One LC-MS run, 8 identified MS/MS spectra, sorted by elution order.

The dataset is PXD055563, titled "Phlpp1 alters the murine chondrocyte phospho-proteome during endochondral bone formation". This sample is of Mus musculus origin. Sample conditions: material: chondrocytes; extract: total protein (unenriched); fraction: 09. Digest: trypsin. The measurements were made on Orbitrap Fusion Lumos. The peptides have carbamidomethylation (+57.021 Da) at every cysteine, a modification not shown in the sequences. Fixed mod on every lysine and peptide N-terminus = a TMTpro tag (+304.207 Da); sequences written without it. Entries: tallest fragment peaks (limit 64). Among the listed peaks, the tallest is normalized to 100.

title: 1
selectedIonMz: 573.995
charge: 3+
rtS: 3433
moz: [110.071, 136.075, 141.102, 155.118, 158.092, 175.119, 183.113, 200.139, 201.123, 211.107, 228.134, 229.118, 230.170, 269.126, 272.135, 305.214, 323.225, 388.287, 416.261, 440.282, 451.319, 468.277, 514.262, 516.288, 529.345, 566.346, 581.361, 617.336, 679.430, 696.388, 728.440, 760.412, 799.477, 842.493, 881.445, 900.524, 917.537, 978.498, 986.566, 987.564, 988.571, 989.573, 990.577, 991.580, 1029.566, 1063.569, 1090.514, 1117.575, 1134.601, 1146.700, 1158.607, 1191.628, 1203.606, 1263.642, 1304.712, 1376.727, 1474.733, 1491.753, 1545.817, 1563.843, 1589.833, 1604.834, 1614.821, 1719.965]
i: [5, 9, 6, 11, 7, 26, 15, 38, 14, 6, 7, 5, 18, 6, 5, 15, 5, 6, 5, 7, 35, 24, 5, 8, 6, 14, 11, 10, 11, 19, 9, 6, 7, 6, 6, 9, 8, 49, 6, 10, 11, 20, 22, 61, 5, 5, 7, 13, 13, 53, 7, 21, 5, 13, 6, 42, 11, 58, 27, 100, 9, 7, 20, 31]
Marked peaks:
| m/z | ion |
|---|---|
| 175.12 | y1 |
| 416.26 | y4 |
| 529.35 | y5 |
| 728.44 | y7 |
| 799.48 | y8 |
| 900.52 | y9 |
| 1029.57 | y10 |
| 1158.61 | y11 |
| 1063.57 | b7 |
| 1191.63 | b8 |
| 1304.71 | b9 |
| 158.09 | y1-NH3 |
| 1719.97 | parent |
| 305.21 | whole tag |
Plausible peptides:
  TREETAAQLAGLR (90%)

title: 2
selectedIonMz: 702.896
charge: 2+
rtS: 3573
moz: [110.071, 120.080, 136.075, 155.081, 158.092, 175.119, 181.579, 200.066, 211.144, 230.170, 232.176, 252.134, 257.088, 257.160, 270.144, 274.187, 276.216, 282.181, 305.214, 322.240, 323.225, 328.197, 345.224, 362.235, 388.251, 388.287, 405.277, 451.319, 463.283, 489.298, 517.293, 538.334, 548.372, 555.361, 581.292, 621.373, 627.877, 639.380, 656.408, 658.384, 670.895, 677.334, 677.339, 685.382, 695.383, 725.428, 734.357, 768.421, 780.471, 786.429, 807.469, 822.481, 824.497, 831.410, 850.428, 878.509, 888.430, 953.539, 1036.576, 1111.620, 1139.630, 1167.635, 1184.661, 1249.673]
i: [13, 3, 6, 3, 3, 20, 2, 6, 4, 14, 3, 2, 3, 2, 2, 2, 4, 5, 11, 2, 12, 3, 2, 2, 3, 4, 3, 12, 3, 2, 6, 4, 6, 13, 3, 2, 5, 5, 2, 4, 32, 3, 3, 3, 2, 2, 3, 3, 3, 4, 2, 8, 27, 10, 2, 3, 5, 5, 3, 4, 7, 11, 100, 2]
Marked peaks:
| m/z | ion |
|---|---|
| 175.12 | y1 |
| 274.19 | y2 |
| 345.22 | y3 |
| 555.36 | y5 |
| 656.41 | y6 |
| 824.50 | y8 |
| 953.54 | y9 |
| 581.29 | b2 |
| 850.43 | b5 |
| 158.09 | y1-NH3 |
| 257.16 | y2-NH3 |
| 328.20 | y3-NH3 |
| 538.33 | y5-NH3 |
| 639.38 | y6-NH3 |
| 807.47 | y8-NH3 |
| 517.29 | b2-CH4SO |
| 685.38 | b4-CH4SO |
| 786.43 | b5-CH4SO |
| 670.90 | parent-CH4SO++ |
| 252.13 | int PAT-H2O |
| 270.14 | int PAT |
| 282.18 | int PLA |
| 305.21 | whole tag |
Plausible peptides:
  M[Oxidation]EPATPLAVR (99%)

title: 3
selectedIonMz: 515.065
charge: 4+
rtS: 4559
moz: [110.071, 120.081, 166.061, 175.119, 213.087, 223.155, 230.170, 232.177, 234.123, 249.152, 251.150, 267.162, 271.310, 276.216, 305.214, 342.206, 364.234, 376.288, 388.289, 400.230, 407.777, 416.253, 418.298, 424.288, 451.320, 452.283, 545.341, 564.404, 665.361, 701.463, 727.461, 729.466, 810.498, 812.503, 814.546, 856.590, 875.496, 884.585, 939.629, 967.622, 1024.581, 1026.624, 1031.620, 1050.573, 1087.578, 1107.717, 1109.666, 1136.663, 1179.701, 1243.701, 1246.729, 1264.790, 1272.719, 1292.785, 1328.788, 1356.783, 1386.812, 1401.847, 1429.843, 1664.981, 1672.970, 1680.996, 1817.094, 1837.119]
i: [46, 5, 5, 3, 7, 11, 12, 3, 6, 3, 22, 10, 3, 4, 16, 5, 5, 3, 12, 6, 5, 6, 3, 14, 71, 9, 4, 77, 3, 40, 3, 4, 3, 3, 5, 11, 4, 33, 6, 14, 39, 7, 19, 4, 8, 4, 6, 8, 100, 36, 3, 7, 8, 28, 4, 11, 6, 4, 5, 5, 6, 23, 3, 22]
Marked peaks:
| m/z | ion |
|---|---|
| 451.32 | y1 |
| 564.40 | y2 |
| 701.46 | y3 |
| 814.55 | y4 |
| 407.78 | y4++ |
| 1026.62 | y6 |
| 452.28 | b1 |
| 884.59 | b2 |
| 1031.62 | b3 |
| 1243.70 | b5 |
| 1356.78 | b6 |
| 1109.67 | y7-CH4SO |
| 967.62 | b3-CH4SO |
| 1179.70 | b5-CH4SO |
| 1292.79 | b6-CH4SO |
| 1429.84 | b7-CH4SO |
| 424.29 | a1 |
| 856.59 | a2 |
| 1328.79 | a6 |
| 213.09 | int PD |
| 223.16 | int LH-CO |
| 251.15 | int LH |
| 364.23 | int LHL |
| 110.07 | imm(H) |
| 120.08 | imm(F) |
| 305.21 | whole tag |
Plausible peptides:
  FKM[Oxidation]PDLHLK (99%)

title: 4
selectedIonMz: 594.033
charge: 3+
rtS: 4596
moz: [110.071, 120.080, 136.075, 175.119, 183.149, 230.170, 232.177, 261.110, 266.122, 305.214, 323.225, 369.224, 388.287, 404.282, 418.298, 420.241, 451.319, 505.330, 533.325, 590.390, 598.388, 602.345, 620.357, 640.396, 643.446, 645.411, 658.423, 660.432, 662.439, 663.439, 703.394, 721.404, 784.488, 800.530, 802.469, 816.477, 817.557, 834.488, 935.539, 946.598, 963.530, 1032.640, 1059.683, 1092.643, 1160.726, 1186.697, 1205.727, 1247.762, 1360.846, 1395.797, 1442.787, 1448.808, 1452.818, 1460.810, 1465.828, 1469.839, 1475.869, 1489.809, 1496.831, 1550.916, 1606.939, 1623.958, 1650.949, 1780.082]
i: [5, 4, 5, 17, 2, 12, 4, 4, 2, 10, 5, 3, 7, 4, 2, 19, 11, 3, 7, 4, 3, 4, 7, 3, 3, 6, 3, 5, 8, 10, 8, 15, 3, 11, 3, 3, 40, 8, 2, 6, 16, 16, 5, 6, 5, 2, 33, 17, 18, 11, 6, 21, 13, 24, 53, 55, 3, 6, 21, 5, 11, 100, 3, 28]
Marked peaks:
| m/z | ion |
|---|---|
| 175.12 | y1 |
| 817.56 | y4 |
| 946.60 | y5 |
| 1059.68 | y6 |
| 1160.73 | y7 |
| 1247.76 | y8 |
| 1360.85 | y9 |
| 420.24 | b1 |
| 533.33 | b2 |
| 620.36 | b3 |
| 721.40 | b4 |
| 834.49 | b5 |
| 963.53 | b6 |
| 590.39 | y2-NH3 |
| 800.53 | y4-NH3 |
| 602.35 | b3-H2O |
| 703.39 | b4-H2O |
| 816.48 | b5-H2O |
| 505.33 | a2 |
| 935.54 | a6 |
| 1780.08 | parent |
| 643.45 | int PLK |
| 305.21 | whole tag |
Plausible peptides:
  DISTLEPLKR (99%)

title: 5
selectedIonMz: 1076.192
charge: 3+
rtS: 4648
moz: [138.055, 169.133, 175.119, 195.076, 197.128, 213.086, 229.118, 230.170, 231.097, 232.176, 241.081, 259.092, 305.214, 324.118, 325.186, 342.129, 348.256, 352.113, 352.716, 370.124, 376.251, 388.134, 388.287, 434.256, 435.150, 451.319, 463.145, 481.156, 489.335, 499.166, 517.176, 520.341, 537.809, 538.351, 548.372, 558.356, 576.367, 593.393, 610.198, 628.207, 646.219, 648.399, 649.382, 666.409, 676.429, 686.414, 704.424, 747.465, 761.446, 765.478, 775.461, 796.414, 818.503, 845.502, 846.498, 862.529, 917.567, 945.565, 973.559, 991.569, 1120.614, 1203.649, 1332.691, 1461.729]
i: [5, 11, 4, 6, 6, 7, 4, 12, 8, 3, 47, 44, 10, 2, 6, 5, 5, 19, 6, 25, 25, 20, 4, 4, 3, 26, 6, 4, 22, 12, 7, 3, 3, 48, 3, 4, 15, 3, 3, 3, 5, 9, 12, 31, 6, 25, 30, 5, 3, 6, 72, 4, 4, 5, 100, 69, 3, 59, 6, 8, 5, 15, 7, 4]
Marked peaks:
| m/z | ion |
|---|---|
| 451.32 | y1 |
| 538.35 | y2 |
| 666.41 | y3 |
| 765.48 | y4 |
| 862.53 | y5 |
| 991.57 | y6 |
| 1120.61 | y7 |
| 376.25 | b1 |
| 489.34 | b2 |
| 576.37 | b3 |
| 704.42 | b4 |
| 775.46 | b5 |
| 846.50 | b6 |
| 945.57 | b7 |
| 1203.65 | b9 |
| 1332.69 | b10 |
| 1461.73 | b11 |
| 520.34 | y2-H2O |
| 648.40 | y3-H2O |
| 649.38 | y3-NH3 |
| 747.47 | y4-H2O |
| 845.50 | y5-NH3 |
| 973.56 | y6-H2O |
| 558.36 | b3-H2O |
| 686.41 | b4-H2O |
| 348.26 | a1 |
| 548.37 | a3 |
| 676.43 | a4 |
| 818.50 | a6 |
| 917.57 | a7 |
| 169.13 | int PV-CO |
| 197.13 | int PV |
| 229.12 | int VE |
| 231.10 | int EE-CO |
| 241.08 | int EE-H2O |
| 259.09 | int EE |
| 325.19 | int PVQ |
| 370.12 | int EEE-H2O |
| 388.13 | int EEE |
| 517.18 | int EEEE |
| 305.21 | whole tag |
Plausible peptides:
  ALSQAAVEEEEEEEEEEEPVQSK (99%)

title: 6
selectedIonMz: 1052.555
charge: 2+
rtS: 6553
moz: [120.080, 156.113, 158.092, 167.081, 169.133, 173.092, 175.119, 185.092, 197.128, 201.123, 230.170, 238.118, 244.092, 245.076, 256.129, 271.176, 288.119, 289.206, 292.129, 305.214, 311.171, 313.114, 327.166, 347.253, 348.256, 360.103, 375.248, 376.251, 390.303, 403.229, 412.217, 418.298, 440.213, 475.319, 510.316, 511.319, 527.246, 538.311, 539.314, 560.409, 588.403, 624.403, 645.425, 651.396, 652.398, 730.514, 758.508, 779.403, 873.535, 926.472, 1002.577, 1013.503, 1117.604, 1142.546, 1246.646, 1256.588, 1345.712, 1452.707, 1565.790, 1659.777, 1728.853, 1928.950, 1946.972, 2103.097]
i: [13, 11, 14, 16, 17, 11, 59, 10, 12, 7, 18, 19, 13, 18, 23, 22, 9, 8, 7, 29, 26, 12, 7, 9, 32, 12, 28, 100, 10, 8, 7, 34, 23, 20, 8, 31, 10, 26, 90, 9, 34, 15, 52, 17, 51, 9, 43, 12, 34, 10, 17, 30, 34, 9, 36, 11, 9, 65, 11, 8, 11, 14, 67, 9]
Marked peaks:
| m/z | ion |
|---|---|
| 175.12 | y1 |
| 403.23 | y3 |
| 779.40 | y7 |
| 926.47 | y8 |
| 1013.50 | y9 |
| 1142.55 | y10 |
| 1256.59 | y11 |
| 1452.71 | y13 |
| 1565.79 | y14 |
| 1728.85 | y15 |
| 376.25 | b1 |
| 539.31 | b2 |
| 652.40 | b3 |
| 158.09 | y1-NH3 |
| 271.18 | y2-NH3 |
| 348.26 | a1 |
| 511.32 | a2 |
| 624.40 | a3 |
| 169.13 | int PV-CO |
| 173.09 | int TA |
| 197.13 | int PV |
| 244.09 | int NE |
| 288.12 | int TAD |
| 292.13 | int SFG |
| 311.17 | int PVN |
| 440.21 | int PVNE |
| 527.25 | int PVNES |
| 120.08 | imm(F) |
| 305.21 | whole tag |
Plausible peptides:
  AYLPVNESFGFTADLR (99%)

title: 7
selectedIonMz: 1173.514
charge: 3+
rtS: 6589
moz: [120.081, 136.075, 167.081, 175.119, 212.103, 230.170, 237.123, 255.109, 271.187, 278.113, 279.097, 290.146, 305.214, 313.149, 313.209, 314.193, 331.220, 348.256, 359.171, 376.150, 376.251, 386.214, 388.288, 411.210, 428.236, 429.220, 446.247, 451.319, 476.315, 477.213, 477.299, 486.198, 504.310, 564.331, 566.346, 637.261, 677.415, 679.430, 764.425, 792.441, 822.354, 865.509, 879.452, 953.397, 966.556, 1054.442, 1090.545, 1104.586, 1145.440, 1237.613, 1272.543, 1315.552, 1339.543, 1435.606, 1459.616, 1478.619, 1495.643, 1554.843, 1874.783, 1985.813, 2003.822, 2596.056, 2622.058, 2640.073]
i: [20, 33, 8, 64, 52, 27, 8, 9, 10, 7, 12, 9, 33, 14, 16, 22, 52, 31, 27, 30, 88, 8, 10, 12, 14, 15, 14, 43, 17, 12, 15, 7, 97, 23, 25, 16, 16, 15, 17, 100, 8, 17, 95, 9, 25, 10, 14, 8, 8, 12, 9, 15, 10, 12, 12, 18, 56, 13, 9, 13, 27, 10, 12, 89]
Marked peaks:
| m/z | ion |
|---|---|
| 175.12 | y1 |
| 331.22 | y2 |
| 446.25 | y3 |
| 1495.64 | y12 |
| 1874.78 | y15 |
| 2003.82 | y16 |
| 2640.07 | y21 |
| 376.25 | b1 |
| 504.31 | b2 |
| 764.43 | b4 |
| 879.45 | b5 |
| 1090.55 | b7 |
| 1237.61 | b8 |
| 313.21 | y2-H2O |
| 314.19 | y2-NH3 |
| 428.24 | y3-H2O |
| 429.22 | y3-NH3 |
| 822.35 | y6-NH3 |
| 953.40 | y7-NH3 |
| 1054.44 | y8-NH3 |
| 1315.55 | y11-NH3 |
| 1478.62 | y12-NH3 |
| 1985.81 | y16-H2O |
| 2622.06 | y21-H2O |
| 348.26 | a1 |
| 476.32 | a2 |
| 212.10 | int PN |
| 278.11 | int YGG |
| 279.10 | int YD |
| 359.17 | int PNF |
| 376.15 | int PYD |
| 637.26 | int PNFYD |
| 120.08 | imm(F) |
| 136.08 | imm(Y) |
| 305.21 | whole tag |
Plausible peptides:
  AQPYDPNFYDETYDYGGFTMMFDDRR (99%)

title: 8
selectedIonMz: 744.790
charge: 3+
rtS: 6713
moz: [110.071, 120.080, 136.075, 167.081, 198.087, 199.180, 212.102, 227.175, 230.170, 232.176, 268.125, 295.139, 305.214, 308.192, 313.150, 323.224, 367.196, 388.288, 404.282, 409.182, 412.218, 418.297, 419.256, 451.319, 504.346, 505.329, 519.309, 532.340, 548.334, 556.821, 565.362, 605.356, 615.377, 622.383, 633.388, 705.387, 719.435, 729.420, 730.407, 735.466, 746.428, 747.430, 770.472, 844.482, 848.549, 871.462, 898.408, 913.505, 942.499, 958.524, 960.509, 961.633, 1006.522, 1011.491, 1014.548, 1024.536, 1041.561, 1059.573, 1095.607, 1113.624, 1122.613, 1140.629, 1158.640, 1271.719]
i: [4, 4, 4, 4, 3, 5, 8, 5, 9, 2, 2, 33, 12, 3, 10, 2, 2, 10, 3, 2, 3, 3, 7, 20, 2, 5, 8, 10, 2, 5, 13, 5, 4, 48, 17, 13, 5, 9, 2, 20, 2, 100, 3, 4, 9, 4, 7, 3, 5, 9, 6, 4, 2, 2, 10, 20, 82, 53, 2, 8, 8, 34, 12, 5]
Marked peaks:
| m/z | ion |
|---|---|
| 451.32 | y1 |
| 565.36 | y2 |
| 622.38 | y3 |
| 735.47 | y4 |
| 848.55 | y5 |
| 961.63 | y6 |
| 419.26 | b1 |
| 532.34 | b2 |
| 633.39 | b3 |
| 747.43 | b4 |
| 844.48 | b5 |
| 958.52 | b6 |
| 1059.57 | b7 |
| 1158.64 | b8 |
| 1271.72 | b9 |
| 548.33 | y2-NH3 |
| 605.36 | y3-NH3 |
| 615.38 | b3-H2O |
| 729.42 | b4-H2O |
| 730.41 | b4-NH3 |
| 1041.56 | b7-H2O |
| 1140.63 | b8-H2O |
| 504.35 | a2 |
| 719.44 | a4 |
| 199.18 | int II-CO |
| 212.10 | int NP |
| 227.18 | int II |
| 295.14 | int TNP-H2O |
| 313.15 | int TNP |
| 412.22 | int PNTV |
| 305.21 | whole tag |
Plausible peptides:
  NLTNPNTVIILIGNK (99%)